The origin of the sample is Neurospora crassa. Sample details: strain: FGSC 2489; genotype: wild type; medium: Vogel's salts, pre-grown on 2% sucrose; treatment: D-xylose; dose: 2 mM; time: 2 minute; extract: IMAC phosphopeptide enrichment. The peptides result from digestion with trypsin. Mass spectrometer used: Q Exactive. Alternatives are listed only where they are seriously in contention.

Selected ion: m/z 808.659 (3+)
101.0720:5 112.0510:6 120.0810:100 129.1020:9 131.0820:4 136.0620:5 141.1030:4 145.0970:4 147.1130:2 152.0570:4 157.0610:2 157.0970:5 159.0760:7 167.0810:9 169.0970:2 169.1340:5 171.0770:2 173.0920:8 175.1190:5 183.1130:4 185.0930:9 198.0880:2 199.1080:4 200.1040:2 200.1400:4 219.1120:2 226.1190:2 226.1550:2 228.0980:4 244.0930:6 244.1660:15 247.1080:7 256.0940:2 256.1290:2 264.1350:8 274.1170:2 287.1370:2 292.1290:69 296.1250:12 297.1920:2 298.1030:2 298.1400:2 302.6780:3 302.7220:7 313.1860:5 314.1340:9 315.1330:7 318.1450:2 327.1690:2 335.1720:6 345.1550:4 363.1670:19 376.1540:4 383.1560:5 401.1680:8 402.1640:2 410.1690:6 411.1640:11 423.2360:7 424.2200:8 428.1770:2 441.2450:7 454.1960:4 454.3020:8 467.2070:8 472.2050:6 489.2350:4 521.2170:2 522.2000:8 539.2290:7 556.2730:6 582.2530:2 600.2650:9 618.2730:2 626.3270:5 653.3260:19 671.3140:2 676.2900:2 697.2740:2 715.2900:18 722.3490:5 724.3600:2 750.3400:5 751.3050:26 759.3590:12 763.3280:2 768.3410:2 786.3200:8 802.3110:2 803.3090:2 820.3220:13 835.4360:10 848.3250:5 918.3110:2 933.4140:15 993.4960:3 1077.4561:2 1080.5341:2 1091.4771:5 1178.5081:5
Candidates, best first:
1. SGFAPSESAQDASSALS[Phospho]PDQS[Phospho]PK (99%)
Modified residues: phosphorylation on S17 and phosphorylation on S21; Calculated monoisotopic mass: 2422.9567 Da; Bonds covered: 11 of 22; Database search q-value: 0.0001; Species: Neurospora crassa; Residues the ladder does not order: S1-F3, P5-E7, A9-D11, A12-L16, P18-D19
Interpreted peaks: [(101.07, "immonium Q"), (120.08, "immonium F"), (129.10, "y1-H2O"), (131.08, "internal SA-CO"), (141.10, "internal AP-CO"), (147.11, "y1"), (157.10, "y3-H3PO4 2+"), (159.08, "internal SA"), (167.08, "internal PS-H2O"), (169.10, "internal AP"), (185.09, "internal PS"), (200.10, "internal AQ"), (219.11, "internal FA"), (226.16, "y2-H2O"), (244.09, "internal QD"), (244.17, "y2"), (256.13, "internal APS"), (264.14, "a3"), (274.12, "b3-H2O"), (287.14, "internal SAQ"), (292.13, "b3"), (296.13, "internal PSE-H2O"), (313.19, "y3-H3PO4"), (314.13, "internal PSE"), (315.13, "internal AQD"), (327.17, "y6-H3PO4 2+"), (335.17, "a4"), (345.16, "b4-H2O"), (363.17, "b4"), (376.15, "y6 2+"), (401.17, "internal PSES"), (402.16, "internal SAQD"), (411.16, "y3"), (441.25, "y4-H3PO4"), (467.21, "y8-H3PO4 2+"), (472.21, "internal PSESA"), (521.22, "y4-H2O"), (522.20, "y4-NH3"), (539.23, "y4"), (556.27, "y5-H3PO4"), (600.27, "internal PSESAQ"), (653.33, "y6-H3PO4"), (676.29, "b7"), (751.31, "y6"), (763.33, "b8"), (820.32, "y7-H3PO4"), (918.31, "y7"), (933.41, "y8-H3PO4"), (1077.46, "b11"), (1091.48, "y10-H3PO4"), (1178.51, "y11-H3PO4")]